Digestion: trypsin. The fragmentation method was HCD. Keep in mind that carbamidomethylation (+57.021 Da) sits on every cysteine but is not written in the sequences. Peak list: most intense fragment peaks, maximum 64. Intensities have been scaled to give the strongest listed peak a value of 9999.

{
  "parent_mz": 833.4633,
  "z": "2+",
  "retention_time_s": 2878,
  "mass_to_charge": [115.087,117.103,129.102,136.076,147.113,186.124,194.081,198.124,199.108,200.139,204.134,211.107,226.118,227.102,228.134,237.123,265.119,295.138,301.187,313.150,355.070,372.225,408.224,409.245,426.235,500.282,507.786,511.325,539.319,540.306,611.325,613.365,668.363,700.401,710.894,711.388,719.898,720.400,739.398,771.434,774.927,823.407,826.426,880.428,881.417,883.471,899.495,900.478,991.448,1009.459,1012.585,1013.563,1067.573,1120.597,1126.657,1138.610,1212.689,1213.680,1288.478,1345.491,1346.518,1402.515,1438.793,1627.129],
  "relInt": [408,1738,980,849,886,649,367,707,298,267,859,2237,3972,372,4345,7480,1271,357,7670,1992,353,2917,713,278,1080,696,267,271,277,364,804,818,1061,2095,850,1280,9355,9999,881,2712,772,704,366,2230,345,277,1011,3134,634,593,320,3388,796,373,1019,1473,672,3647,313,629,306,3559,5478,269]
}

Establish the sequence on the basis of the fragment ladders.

The neutral mass calculated from the precursor m/z 833.4633 and charge 2+ is 1664.912 Da.

Starting from water plus a proton (19.018), the y series reads from the C-terminus:
y1 147.113: +128.095 = K
y2 204.134: +57.021 = G
y3 301.187: +97.053 = P
y4 372.225: +71.038 = A
y5 500.282: +128.057 = Q
y6 613.365: +113.083 = L/I
y7 700.401: +87.036 = S
y8 771.434: +71.033 = A
y9 900.478: +129.044 = a mass that would fit E
y10 1013.563: +113.085 = L/I
y11 1126.657: +113.094 = L/I
y12 1213.680: +87.023 = S
y14 1438.793: +225.113 = a gap (could be P + Q, in either order)
Last y -> MH+ (whole peptide): 227.13 = a gap (could be A + R, or L/I + N, or Q + V, in either order)

These steps get as far as <gap 227.13><gap 225.113>SLL<gap 129.044>ASLQAPGK, leaving the gaps open. L is written for L/I.

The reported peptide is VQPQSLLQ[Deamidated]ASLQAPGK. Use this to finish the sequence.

Gap 227.13 -> VQ (227.127)
Gap 225.113 -> PQ (225.111)
Gap 129.044 -> Q[Deamidated] (129.043)
Calculated mass 1664.910 Da; observed 1664.912 Da.

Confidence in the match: secure, 99%
Peak assignments: y1-H2O (129.102); y1 (147.113); y2-H2O (186.124); int. QP-CO (198.124); a2 (200.139); y2 (204.134); b2-NH3 (211.107); int. QP (226.118); b2 (228.134); int. PQS-H2O (295.138); y3 (301.187); int. PQS (313.150); y4 (372.225); int. PQSL (426.235); y5 (500.282); int. PQSLL (539.319); y6 (613.365); int. PQSLLQ[Deamidated] (668.363); y7 (700.401); y14-H2O(2+) (710.894); y14-NH3(2+) (711.388); y14(2+) (719.898); y14(2+) M+1 (720.400); y8 (771.434); y15-H2O(2+) (774.927); y9 (900.478); y10 (1013.563); y11 (1126.657); y12 (1213.680); y14 (1438.793)